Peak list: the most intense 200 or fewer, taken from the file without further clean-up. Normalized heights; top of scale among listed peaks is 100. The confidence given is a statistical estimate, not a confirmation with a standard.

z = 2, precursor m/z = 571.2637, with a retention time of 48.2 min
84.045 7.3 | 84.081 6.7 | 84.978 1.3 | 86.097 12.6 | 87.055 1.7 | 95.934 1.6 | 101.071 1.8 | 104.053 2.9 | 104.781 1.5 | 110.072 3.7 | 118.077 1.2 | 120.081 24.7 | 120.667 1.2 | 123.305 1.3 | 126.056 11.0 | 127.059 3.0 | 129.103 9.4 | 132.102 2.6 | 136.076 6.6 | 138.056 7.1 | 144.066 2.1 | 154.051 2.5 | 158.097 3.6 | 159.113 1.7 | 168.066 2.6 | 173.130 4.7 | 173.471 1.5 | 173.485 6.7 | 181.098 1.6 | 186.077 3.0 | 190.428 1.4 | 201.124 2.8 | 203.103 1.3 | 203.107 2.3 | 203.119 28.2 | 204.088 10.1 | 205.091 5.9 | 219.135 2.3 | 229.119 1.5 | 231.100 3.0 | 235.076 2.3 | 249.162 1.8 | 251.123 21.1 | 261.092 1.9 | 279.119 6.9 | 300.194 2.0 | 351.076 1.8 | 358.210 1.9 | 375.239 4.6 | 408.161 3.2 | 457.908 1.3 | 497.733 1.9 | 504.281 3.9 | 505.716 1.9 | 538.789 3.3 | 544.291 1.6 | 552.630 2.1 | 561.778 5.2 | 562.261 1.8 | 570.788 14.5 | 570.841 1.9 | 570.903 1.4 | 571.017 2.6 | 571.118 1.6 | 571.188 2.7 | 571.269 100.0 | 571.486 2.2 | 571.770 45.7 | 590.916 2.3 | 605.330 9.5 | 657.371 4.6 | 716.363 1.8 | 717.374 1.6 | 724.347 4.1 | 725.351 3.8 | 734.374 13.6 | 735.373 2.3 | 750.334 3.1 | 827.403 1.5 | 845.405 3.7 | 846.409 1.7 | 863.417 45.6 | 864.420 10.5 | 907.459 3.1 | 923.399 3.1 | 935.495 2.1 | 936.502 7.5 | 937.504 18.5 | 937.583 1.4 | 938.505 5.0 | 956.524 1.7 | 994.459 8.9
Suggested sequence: FMEETERSL - 99%
Molecular formula: C48H76N12O18S | Precursor error: +0.6 ppm | Cleavages seen: 8 of 8 | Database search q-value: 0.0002 | Residues the ladder does not order: none
Fragment annotation: precursor^2 571.269, precursor^2 iso1 571.770, y7 863.417, F immonium 120.081, a2 251.123, y6 734.374, L/I immonium 86.097, y7 iso1 864.420, y5 605.330, y8 994.459, E-18 immonium 84.045, b2 279.119, y3 375.239, y4 504.281, y7-18 845.405, b3 408.161, b7 923.399, ET internal 231.100, M immonium 104.053, y2-18 201.124, y1 132.102, y2 219.135, y6 iso1 735.373, y3-17 358.210, y8^2 497.733, b8^2 505.716, ME internal 261.092, precursor-18^2 562.261, y6-18 716.363, y7-18 iso1 846.409, ET-28 internal 203.103

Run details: The biological source of the sample is Homo sapiens. Was there a digestion step? No, the peptides were measured without protease treatment. MS2 spectra: HCD, acquired on Orbitrap Fusion.